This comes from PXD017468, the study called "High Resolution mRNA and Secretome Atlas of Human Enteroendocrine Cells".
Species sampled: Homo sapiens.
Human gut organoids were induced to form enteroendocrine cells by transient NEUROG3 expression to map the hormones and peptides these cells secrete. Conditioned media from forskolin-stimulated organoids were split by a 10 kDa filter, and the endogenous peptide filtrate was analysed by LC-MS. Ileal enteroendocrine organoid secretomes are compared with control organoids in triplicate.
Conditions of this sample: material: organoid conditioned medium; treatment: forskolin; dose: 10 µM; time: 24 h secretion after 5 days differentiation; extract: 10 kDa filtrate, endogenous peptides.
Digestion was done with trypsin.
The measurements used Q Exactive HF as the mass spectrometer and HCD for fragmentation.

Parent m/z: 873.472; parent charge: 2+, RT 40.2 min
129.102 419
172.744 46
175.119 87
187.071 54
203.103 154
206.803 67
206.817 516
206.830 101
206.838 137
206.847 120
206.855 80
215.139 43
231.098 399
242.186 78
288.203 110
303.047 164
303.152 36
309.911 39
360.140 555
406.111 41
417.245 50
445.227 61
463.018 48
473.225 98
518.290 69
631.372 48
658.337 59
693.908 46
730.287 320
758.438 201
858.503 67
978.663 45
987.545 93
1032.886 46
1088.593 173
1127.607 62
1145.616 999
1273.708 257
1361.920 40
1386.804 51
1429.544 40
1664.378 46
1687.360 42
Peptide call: TEELKGTEVQLTELR
Conf.: confident, 99%
Formula: C74H128N20O28
Bond coverage: 12 of 14
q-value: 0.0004
Protein match: Keratin, type I cytoskeletal 20 (KRT20, P35900)
Position in protein: 276-290
Species: Homo sapiens
Measured neutral mass: 1744.929 Da
Specificity: one end was not made by the enzyme
Interpreted peaks:
129.102 419 ?
172.744 46 ?
175.119 87 y1
187.071 54 ?
203.103 154 a2
206.803 67 ?
206.817 516 ?
206.830 101 ?
206.838 137 ?
206.847 120 ?
206.855 80 ?
215.139 43 int LT
231.098 399 b2
242.186 78 int LK
288.203 110 y2
303.047 164 ?
303.152 36 ?
309.911 39 ?
360.140 555 b3
406.111 41 ?
417.245 50 y3
445.227 61 a4
463.018 48 ?
473.225 98 b4
518.290 69 y4
631.372 48 y5
658.337 59 b6
693.908 46 y12 2+
730.287 320 ?
758.438 201 ?
858.503 67 y7
978.663 45 ?
987.545 93 y8
1032.886 46 ?
1088.593 173 y9
1127.607 62 y10-H2O
1145.616 999 y10
1273.708 257 y11
1361.920 40 ?
1386.804 51 y12
1429.544 40 ?
1664.378 46 ?
1687.360 42 ?